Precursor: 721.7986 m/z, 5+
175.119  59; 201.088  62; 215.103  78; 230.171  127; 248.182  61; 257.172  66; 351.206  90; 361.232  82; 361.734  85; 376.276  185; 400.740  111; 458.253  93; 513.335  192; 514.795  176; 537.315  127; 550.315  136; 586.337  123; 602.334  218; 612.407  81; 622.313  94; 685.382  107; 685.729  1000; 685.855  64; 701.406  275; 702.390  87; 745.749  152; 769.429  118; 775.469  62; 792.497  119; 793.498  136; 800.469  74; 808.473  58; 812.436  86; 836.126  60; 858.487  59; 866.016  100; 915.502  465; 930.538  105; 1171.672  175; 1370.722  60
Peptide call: (+229.16)-EGSVVVDLAAEAGGNFETTK(+229.16)PGELYVHK(+229.16)
Estimated confidence: very strong, 99%
Elemental formula: C153[13C]12H261N36[15N]3O50 | Error: +4.8 ppm | Intensity explained: 51% | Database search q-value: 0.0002 | From protein: proton-translocating NAD(P)(+) transhydrogenase (Nnt, A0A8I6A0P0) | Measured neutral mass: 3603.957 Da
Interpreted peaks:
m/z 376.276: y1+
m/z 513.335: y2+
m/z 257.172: y2++
m/z 612.407: y3+
m/z 775.469: y4+
m/z 1171.672: y8+
m/z 586.337: y8++
m/z 866.016: y11++
m/z 930.538: y12++
m/z 745.749: y16+++
m/z 769.429: y17+++
m/z 812.436: y18+++
m/z 836.126: y19+++
m/z 602.334: b4+
m/z 701.406: b5+
m/z 800.469: b6+
m/z 915.502: b7+
m/z 1370.722: b12+
m/z 201.088: internal AE
m/z 215.103: internal VD
m/z 230.171: cleaved tag

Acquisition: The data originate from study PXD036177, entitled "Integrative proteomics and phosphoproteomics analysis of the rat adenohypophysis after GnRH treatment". Taxonomy: Rattus norvegicus. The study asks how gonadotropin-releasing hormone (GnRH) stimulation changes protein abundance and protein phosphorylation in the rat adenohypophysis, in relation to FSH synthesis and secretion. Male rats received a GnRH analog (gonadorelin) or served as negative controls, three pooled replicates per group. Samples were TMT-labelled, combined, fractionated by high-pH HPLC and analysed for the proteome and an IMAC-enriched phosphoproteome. Conditions of this sample: material: adenohypophysis; multiplexed conditions: negative control and GnRH (gonadorelin) treated. The digest was prepared with trypsin. MS2 spectra: HCD, acquired on Q Exactive HF.